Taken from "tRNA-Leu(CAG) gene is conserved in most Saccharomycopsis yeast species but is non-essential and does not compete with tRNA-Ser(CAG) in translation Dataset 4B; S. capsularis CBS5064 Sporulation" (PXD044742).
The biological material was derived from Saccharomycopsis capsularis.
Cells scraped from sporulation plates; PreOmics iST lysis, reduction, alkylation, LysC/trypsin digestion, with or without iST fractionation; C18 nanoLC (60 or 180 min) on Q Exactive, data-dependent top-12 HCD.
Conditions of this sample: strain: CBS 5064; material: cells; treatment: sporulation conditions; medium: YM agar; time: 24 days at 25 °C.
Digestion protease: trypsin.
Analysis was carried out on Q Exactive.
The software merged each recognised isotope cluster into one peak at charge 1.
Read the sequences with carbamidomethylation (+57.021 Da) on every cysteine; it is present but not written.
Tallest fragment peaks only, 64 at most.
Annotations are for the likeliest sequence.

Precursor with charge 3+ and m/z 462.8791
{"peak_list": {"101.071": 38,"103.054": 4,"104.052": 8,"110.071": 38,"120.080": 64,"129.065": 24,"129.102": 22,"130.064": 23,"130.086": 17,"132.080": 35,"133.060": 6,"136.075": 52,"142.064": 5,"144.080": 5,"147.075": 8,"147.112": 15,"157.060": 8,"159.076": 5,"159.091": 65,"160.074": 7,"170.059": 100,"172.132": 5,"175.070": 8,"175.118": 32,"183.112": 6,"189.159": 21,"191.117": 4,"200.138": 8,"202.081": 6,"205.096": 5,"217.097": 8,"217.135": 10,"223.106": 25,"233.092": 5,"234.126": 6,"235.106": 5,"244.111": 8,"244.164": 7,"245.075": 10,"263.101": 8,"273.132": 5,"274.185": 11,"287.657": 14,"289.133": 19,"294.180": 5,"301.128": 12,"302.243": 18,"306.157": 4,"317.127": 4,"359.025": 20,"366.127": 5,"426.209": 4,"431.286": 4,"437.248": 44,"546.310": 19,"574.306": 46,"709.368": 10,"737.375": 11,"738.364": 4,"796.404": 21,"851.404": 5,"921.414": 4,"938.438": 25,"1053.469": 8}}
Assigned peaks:
175.118: y1
274.185: y2
437.248: y3
574.306: y4
287.657: y4(2+)
737.375: y5
851.404: y6
426.209: y6(2+)
938.438: y7
1053.469: y8
921.414: y7-17
306.157: a2
202.081: internal SN
235.106: internal FD-28
263.101: internal FD
273.132: internal YH-28
301.128: internal YH
110.071: imm H
120.080: imm F
136.075: imm Y
159.091: imm W
Top candidate: WFDSNYHYVR - 0.99
Mods: none | Formula: C66H83N17O17 | Theoretical neutral mass: 1385.6153 Da | Bond coverage: 8 of 9 | From protein: 5-methyltetrahydropteroyltriglutamate--homocysteine S-methyltransferase (DASC09_046730, A0AAV5QT74) | Neutral mass: 1385.615 Da | Order not shown by the fragments: W1-F2